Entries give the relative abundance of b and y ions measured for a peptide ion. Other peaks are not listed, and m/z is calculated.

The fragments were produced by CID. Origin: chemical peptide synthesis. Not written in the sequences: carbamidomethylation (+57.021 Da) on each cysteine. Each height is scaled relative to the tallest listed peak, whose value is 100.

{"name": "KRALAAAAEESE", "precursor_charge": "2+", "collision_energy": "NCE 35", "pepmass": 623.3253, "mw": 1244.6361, "mz": [235.092, 285.203, 341.722, 356.240, 364.135, 377.240, 441.761, 469.325, 493.178, 506.283, 540.362, 549.799, 559.278, 564.215, 611.399, 635.252, 682.436, 706.289, 753.473, 882.516, 890.410, 1011.558, 1098.590], "intensity": [14, 1, 3, 5, 7, 6, 20, 4, 13, 86, 41, 100, 17, 16, 24, 4, 39, 7, 49, 51, 2, 32, 2], "annotation": ["y_2", "b_2", "b_7^2+", "b_3", "y_3", "b_8^2+", "b_9^2+", "b_4", "y_4", "b_10^2+", "b_5", "b_11^2+", "y_11^2+", "y_5", "b_6", "y_6", "b_7", "y_7", "b_8", "b_9", "y_9", "b_10", "b_11"]}

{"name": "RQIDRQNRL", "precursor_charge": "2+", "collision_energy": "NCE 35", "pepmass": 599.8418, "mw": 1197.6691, "mz": [285.167, 288.203, 343.706, 513.278, 521.791, 534.294, 669.379, 686.406, 801.433, 911.481, 914.517], "intensity": [1, 3, 1, 57, 13, 100, 4, 23, 1, 2, 1], "annotation": ["b_2", "y_2", "y_5^2+", "b_4", "y_8^2+", "b_8^2+", "b_5", "y_5", "y_6", "b_7", "y_7"]}

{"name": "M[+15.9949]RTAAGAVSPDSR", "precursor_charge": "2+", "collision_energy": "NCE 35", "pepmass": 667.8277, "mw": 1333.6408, "mz": [262.151, 302.647, 304.144, 377.178, 474.231, 561.263, 580.772, 594.310, 604.287, 660.331, 774.393, 788.390, 859.427, 861.425, 930.464, 1031.512, 1073.504, 1160.536], "intensity": [100, 1, 1, 1, 3, 6, 2, 5, 2, 5, 3, 4, 3, 5, 3, 8, 89, 8], "annotation": ["y_2", "b_6^2+", "b_2", "y_3", "y_4", "y_5", "b_12^2+", "y_12^2+", "b_6", "y_6", "b_8", "y_8", "y_9", "b_9", "y_10", "y_11", "b_11", "b_12"]}

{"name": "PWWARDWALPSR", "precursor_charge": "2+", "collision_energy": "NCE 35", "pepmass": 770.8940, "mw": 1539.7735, "mz": [284.139, 359.204, 470.219, 472.288, 536.288, 541.256, 543.325, 629.328, 640.322, 683.838, 697.357, 722.368, 729.404, 812.384, 844.431, 998.463, 1069.500, 1182.584, 1257.649, 1366.669], "intensity": [7, 14, 4, 6, 2, 3, 12, 7, 2, 1, 9, 5, 100, 81, 14, 3, 8, 37, 1, 5], "annotation": ["b_2", "y_3", "b_3", "y_4", "y_9^2+", "b_4", "y_5", "y_10^2+", "b_10^2+", "b_11^2+", "b_5", "y_11^2+", "y_6", "b_6", "y_7", "b_7", "b_8", "b_9", "y_10", "b_11"]}

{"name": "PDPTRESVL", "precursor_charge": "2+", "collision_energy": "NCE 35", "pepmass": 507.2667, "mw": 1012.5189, "mz": [213.087, 231.170, 284.148, 318.202, 348.669, 392.185, 401.227, 441.719, 458.740, 567.289, 603.346, 696.331, 704.394, 783.363, 801.446, 882.432, 916.473], "intensity": [36, 3, 2, 1, 6, 14, 59, 36, 2, 5, 2, 3, 2, 7, 100, 8, 5], "annotation": ["b_2", "y_2", "b_5^2+", "y_3", "b_6^2+", "b_7^2+", "y_7^2+", "b_8^2+", "y_8^2+", "b_5", "y_5", "b_6", "y_6", "b_7", "y_7", "b_8", "y_8"]}

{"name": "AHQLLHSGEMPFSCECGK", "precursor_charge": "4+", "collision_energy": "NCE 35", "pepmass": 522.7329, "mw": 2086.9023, "mz": [209.103, 327.123, 337.162, 350.698, 364.165, 368.847, 370.639, 394.214, 401.198, 450.246, 479.231, 487.246, 492.699, 493.208, 552.766, 563.330, 575.589, 601.293, 622.741, 628.932, 647.940, 653.238, 674.827, 718.343, 740.270, 798.358, 887.339], "intensity": [7, 12, 5, 9, 7, 2, 50, 4, 34, 14, 66, 29, 11, 23, 100, 4, 7, 32, 2, 5, 7, 36, 86, 20, 70, 2, 4], "annotation": ["b_2", "y_5^2+", "b_3", "b_6^2+", "y_3", "b_10^3+", "y_6^2+", "b_7^2+", "b_11^3+", "b_4", "b_13^3+", "b_9^2+", "y_8^2+", "y_4", "b_10^2+", "b_5", "b_15^3+", "b_11^2+", "y_10^2+", "b_16^3+", "b_17^3+", "y_5", "b_12^2+", "b_13^2+", "y_6", "b_14^2+", "y_7"]}

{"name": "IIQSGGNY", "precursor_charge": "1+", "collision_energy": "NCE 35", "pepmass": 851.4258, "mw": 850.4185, "mz": [296.124, 353.146, 355.234, 410.167, 442.266, 497.199, 499.287, 556.309, 625.258, 670.352, 738.342], "intensity": [2, 6, 13, 7, 11, 50, 10, 18, 100, 72, 5], "annotation": ["y_2", "y_3", "b_3", "y_4", "b_4", "y_5", "b_5", "b_6", "y_6", "b_7", "y_7"]}